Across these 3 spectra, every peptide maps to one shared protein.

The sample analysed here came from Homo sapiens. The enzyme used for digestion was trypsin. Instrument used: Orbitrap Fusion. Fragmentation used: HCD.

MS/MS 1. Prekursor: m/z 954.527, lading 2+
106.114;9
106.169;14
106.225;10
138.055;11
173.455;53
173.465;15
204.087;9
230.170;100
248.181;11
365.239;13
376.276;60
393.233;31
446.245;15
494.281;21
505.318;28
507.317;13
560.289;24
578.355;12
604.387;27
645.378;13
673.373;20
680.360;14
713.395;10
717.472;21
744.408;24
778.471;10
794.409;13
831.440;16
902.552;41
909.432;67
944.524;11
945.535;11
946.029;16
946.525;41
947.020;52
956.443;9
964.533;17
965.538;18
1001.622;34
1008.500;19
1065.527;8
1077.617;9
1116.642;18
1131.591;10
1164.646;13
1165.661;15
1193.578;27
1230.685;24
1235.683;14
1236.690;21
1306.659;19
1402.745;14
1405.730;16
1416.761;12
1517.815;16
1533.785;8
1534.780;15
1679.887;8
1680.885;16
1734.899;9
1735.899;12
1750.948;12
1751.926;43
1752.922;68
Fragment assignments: 376.28 = y1; 507.32 = y2; 578.36 = y3; 778.47 = y5; 964.53 = y7; 1077.62 = y8; 1164.65 = y9; 1235.68 = y10; 446.25 = b2; 560.29 = b3; 673.37 = b4; 744.41 = b5; 831.44 = b6; 944.52 = b7; 946.53 = y7-H2O; 645.38 = a4; 230.17 = cleaved tag; 945.54 = b7 isotope; 965.54 = y7 isotope; 1236.69 = y10 isotope
Ranking:
  [TMT6plex]-SENIASLGESLAMK[TMT6plex] [0.99]

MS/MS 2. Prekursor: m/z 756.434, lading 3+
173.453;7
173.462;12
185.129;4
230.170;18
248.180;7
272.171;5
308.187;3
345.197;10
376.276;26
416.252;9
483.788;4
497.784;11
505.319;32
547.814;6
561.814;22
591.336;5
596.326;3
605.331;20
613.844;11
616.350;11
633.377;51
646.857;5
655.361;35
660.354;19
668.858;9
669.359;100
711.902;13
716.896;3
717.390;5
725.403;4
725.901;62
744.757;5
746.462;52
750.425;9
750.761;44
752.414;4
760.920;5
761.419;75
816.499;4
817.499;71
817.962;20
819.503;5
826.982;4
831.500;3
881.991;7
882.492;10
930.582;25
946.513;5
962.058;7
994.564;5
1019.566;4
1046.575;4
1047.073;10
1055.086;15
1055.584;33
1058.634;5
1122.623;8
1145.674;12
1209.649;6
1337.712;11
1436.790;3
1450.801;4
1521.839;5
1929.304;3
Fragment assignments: 376.28 = y1; 505.32 = y2; 633.38 = y3; 746.46 = y4; 817.50 = y5; 930.58 = y6; 1058.63 = y7; 1145.67 = y8; 1436.79 = y10; 962.06 = y12^2+; 345.20 = b1; 831.50 = b3; 416.25 = b3^2+; 994.56 = b4; 497.78 = b4^2+; 1122.62 = b5; 561.81 = b5^2+; 1209.65 = b6; 605.33 = b6^2+; 1337.71 = b7; 669.36 = b7^2+; 1450.80 = b8; 725.90 = b8^2+; 1521.84 = b9; 761.42 = b9^2+; 817.96 = b10^2+; 881.99 = b11^2+; 946.51 = b12^2+; 616.35 = y3-NH3; 308.19 = y3-H2O^2+; 596.33 = b6-H2O^2+; 660.35 = b7-H2O^2+; 716.90 = b8-H2O^2+; 717.39 = b8-NH3^2+; 752.41 = b9-H2O^2+; 750.43 = p-H2O^3+; 750.76 = p-NH3^3+; 185.13 = internal IA; 230.17 = cleaved tag; 882.49 = b11^2+ isotope
Ranking:
  [TMT6plex]-DK[TMT6plex]EYQSQIALQEK[TMT6plex] [0.99]

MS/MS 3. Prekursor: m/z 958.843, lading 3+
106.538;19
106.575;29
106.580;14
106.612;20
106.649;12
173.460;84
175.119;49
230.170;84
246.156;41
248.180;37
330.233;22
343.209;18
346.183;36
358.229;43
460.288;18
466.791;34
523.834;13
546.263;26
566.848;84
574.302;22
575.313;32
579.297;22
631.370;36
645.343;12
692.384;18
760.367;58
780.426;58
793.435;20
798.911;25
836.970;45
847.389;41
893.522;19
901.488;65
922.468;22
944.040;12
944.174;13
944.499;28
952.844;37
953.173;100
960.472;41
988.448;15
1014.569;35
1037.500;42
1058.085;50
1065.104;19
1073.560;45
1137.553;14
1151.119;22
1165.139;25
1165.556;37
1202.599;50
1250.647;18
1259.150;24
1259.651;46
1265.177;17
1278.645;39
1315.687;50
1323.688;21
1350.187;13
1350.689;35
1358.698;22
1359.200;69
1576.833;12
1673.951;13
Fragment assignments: 175.12 = y1; 346.18 = y3; 546.26 = y5; 847.39 = y8; 960.47 = y9; 1073.56 = y10; 1315.69 = y12; 893.52 = y14^2+; 944.04 = y15^2+; 1058.09 = y17^2+; 1151.12 = y19^2+; 1259.15 = y21^2+; 358.23 = b1; 574.30 = b3; 645.34 = b4; 760.37 = b5; 988.45 = b7; 1202.60 = b9; 780.43 = b10^2+; 836.97 = b11^2+; 901.49 = b12^2+; 1014.57 = b14^2+; 1065.10 = b15^2+; 1165.14 = b17^2+; 1265.18 = b19^2+; 1250.65 = y21-NH3^2+; 330.23 = a1; 952.84 = p-H2O^3+; 953.17 = p-NH3^3+; 230.17 = cleaved tag; 1259.65 = y21^2+ isotope
Ranking:
  [TMT6plex]-QSEADNNTLK[TMT6plex]LELITAEAEGNR [0.99]

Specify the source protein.
Testis-specific gene 10 protein (TSGA10, Q9BZW7).

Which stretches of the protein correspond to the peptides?
SENIASLGESLAMK (281-294), QSEADNNTLKLELITAEAEGNR (433-454), DKEYQSQIALQEK (576-588).

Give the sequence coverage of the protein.
7%, that is 49 of 698 residues.